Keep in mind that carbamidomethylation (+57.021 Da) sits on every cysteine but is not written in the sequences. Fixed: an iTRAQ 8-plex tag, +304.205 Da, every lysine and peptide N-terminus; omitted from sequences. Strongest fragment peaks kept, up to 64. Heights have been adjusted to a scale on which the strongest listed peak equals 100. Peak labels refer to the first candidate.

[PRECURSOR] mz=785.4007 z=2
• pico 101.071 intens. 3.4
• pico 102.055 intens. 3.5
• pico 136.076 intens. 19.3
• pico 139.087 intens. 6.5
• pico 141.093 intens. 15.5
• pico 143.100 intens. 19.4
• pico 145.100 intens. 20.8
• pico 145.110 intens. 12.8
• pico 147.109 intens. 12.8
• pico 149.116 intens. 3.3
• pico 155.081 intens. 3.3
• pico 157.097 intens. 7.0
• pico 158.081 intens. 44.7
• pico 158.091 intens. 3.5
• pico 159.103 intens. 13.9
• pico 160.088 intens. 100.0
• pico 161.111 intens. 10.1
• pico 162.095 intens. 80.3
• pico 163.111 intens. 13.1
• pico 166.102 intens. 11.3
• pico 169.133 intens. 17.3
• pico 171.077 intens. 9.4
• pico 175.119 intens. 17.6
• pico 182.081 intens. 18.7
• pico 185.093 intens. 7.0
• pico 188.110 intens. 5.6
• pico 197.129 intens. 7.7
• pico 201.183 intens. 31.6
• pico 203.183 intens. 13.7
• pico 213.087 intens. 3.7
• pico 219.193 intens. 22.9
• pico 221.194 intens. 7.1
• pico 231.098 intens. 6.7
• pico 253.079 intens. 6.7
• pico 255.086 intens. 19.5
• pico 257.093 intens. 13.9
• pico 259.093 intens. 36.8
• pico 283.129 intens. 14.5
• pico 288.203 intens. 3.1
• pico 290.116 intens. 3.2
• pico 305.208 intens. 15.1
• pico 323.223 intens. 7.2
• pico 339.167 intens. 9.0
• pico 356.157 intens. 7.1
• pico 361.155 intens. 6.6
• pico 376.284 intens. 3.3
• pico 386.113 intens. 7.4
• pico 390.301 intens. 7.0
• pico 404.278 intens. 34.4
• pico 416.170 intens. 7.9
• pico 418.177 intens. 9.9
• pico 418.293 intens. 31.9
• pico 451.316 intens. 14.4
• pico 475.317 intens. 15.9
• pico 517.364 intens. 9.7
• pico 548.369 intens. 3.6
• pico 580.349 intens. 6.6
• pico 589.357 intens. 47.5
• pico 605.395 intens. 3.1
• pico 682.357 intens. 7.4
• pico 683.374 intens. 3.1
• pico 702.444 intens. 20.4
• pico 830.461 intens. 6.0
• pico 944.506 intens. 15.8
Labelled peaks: 182.081 is y1, 283.129 is y2, 404.278 is b1, 475.317 is b2, 589.357 is b3, 830.461 is b6, 944.506 is b7, 376.284 is a1, 102.055 is imm E, 136.076 is imm Y
Best candidate: VANPSGNLTETY (confidence 0.99)
Error: -7.7 ppm; Backbone bonds with an ion: 7 of 11; Protein's organism: Homo sapiens; Cleavage: one end was not made by the enzyme; Residues the ladder does not order: P4-G6, L8-E10

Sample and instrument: The sample was taken from Homo sapiens. The sample: material: uterosacral ligament connective tissue. The proteins underwent trypsin digestion. The measurements were made on Q Exactive.